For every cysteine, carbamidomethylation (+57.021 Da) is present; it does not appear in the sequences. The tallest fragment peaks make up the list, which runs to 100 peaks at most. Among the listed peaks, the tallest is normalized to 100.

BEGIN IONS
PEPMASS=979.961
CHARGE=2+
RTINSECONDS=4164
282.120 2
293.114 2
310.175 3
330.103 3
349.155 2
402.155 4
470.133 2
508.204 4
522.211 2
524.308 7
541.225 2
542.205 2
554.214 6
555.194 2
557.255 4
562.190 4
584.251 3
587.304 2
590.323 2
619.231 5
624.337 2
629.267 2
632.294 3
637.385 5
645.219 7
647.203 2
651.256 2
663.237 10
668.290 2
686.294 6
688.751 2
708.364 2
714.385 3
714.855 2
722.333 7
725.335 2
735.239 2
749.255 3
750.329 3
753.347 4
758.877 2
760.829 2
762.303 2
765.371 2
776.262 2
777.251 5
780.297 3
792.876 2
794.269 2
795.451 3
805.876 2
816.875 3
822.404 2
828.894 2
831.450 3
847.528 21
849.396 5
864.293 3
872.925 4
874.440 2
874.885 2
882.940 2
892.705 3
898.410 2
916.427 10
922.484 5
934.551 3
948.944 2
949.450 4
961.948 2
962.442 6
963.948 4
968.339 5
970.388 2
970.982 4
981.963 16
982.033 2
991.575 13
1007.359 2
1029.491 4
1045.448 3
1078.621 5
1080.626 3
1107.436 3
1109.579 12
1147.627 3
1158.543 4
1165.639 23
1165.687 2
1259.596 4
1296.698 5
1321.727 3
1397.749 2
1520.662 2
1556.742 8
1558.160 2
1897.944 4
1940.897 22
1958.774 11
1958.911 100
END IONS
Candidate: TNADCTMSSGSPLLTLYK
How sure: 0.99
Molecular formula: C82H135N21O30S2 | Calculated monoisotopic mass: 1957.9125 Da | Bonds covered: 11 of 17 | Measured neutral mass: 1957.907 Da
Fragment ions: 1958.911 [p], 1165.639 [y11], 847.528 [y7], 991.575 [y9], 663.237 [b6], 645.219 [b6-H2O], 524.308 [y4], 1078.621 [y10], 637.385 [y5], 1296.698 [y12], 968.339 [b9], 777.251 [b7-NH3], 402.155 [b4], 562.190 [b5], 934.551 [y8], 864.293 [b8-NH3], 310.175 [y2], 1147.627 [y11-H2O], 776.262 [b7-H2O], 794.269 [b7], 1007.359 [b10-H2O], 1397.749 [y13]

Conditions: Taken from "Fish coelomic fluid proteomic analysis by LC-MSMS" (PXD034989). The digest was prepared with trypsin. What were the spectra measured on? timsTOF Pro.